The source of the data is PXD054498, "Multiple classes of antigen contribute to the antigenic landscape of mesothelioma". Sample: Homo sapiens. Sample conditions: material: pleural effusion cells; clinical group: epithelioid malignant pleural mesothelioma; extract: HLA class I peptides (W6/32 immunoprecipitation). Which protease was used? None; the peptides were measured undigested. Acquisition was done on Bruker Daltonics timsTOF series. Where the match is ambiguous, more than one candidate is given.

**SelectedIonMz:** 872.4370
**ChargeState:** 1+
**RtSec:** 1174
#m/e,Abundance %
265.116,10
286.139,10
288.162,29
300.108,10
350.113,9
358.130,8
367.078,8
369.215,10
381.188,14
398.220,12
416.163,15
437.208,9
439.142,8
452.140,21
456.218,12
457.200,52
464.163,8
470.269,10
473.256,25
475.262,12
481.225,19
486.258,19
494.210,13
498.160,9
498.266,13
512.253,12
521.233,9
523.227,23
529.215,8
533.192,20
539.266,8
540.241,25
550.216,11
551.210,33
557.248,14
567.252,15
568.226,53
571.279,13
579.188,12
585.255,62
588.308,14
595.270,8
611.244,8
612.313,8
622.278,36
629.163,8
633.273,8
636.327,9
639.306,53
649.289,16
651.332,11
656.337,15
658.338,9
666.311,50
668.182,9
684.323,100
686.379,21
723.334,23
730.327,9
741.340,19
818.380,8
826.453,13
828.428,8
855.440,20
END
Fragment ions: 286.139 (b3) | 457.200 (b5) | 473.256 (y5) | 567.252 (b6-18) | 568.226 (b6-17) | 585.255 (b6) | 656.337 (a7) | 666.311 (b7-18) | 684.323 (b7) | 686.379 (y7) | 723.334 (b8-18) | 741.340 (b8)
Candidate sequences: {"GEVNGQVGL": "95%"}
Theoretical neutral mass: 871.4399 Da | Precursor mass error: -11.7 ppm | Share of listed intensity explained: 38% | Backbone bonds with an ion: 7 of 8 | Protein: Intersectin-1 (ITSN1, Q15811) | Organism: Homo sapiens | Order not shown by the fragments: G1-E2